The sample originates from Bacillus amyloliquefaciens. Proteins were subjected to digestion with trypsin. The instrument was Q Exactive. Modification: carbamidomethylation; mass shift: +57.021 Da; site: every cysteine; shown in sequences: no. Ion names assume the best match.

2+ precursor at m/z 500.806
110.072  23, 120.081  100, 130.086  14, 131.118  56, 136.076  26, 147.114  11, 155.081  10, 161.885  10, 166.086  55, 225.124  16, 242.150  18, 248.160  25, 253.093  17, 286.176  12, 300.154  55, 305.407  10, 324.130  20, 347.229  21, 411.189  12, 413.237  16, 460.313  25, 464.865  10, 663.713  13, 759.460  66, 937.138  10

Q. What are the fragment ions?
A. 147.114 y1 +K; 248.160 y2 +T; 347.229 y3 +V; 460.313 y4 +I; 759.460 y7 +ALD; 242.150 b2 +IQ; 130.086 y1-NH3; 225.124 b2-NH3; 300.154 internal-ALD; 413.237 internal-ALDI

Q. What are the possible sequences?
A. IQALDIVTK (prob. 99%)